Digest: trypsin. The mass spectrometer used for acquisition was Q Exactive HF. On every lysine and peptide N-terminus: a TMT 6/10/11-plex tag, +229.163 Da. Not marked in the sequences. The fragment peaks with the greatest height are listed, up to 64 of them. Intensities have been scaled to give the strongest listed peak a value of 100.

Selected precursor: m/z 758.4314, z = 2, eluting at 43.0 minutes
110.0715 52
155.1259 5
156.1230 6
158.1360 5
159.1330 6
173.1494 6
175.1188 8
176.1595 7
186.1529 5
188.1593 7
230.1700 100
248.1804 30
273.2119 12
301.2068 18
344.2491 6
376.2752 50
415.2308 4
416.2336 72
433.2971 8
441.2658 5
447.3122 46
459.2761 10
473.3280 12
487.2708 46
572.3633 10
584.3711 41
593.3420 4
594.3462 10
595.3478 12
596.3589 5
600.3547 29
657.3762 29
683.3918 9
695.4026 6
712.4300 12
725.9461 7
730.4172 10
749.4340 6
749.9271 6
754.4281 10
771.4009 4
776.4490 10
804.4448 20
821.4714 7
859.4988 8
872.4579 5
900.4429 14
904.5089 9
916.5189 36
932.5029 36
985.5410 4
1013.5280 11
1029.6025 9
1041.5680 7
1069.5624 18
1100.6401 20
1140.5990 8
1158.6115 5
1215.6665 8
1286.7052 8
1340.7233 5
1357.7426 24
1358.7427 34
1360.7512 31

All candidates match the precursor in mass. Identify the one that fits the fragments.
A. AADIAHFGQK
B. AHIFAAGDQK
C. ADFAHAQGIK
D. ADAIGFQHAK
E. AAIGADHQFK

D
Ion types: b and y; matched: 8 for A, 4 for B, 7 for C, 18 for D and 4 for E.

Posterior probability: 0.99
Assigned peaks:
110.0715 imm H
230.1700 whole tag
273.2119 a1
301.2068 b1
376.2752 y1
416.2336 b2
447.3122 y2
459.2761 a3
487.2708 b3
572.3633 a4
584.3711 y3
600.3547 b4
657.3762 b5
695.4026 y4-NH3
712.4300 y4
749.4340 prec-H2O²⁺
749.9271 prec-NH3²⁺
776.4490 a6
804.4448 b6
859.4988 y5
904.5089 a7
916.5189 y6
932.5029 b7
1029.6025 y7
1041.5680 a8
1069.5624 b8
1100.6401 y8
1140.5990 b9
1215.6665 y9